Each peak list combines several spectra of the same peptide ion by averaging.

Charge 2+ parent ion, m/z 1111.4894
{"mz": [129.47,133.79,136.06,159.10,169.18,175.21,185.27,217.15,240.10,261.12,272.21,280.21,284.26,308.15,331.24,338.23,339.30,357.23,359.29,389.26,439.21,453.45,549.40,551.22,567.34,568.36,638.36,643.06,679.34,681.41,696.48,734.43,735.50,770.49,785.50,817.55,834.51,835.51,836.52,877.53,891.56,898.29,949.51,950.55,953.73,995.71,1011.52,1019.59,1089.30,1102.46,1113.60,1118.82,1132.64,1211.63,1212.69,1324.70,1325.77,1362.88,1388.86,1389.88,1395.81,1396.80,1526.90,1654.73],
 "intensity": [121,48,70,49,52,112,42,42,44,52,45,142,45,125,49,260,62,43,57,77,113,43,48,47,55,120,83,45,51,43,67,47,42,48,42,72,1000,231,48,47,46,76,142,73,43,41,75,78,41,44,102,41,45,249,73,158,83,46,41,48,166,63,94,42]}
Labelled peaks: 136.06 [immonium Y], 175.21 [y1+], 280.21 [a2+], 308.15 [b2+], 338.23 [y2+], 439.21 [b3+], 549.40 [y4-H2O+], 551.22 [b4-NH3+], 567.34 [y4+], 568.36 [b4+], 638.36 [y5+], 679.34 [b5-NH3+], 817.55 [y7-NH3+], 834.51 [y7+], 835.51 [y7+ isotope], 898.29 [b7+], 949.51 [y8+], 950.55 [y8+ isotope], 1011.52 [b8+], 1102.46 [parent-H2O++], 1211.63 [y10+], 1212.69 [y10+ isotope], 1324.70 [y11+], 1325.77 [y11+ isotope], 1395.81 [y12+], 1396.80 [y12+ isotope], 1526.90 [y13+], 1654.73 [y14+]
Candidate: C[+57.0215]FMEQMALVYDPVANDYR
Assignment confidence: 0.99
Matched intensity: 67%
Stretches of unproven order: C1-F2, V9-Y10, P12-V13, N15-D16

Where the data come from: The origin of the sample is Zea mays. These are HCD spectra. MS2 resolution: low (0.5 m/z tolerance).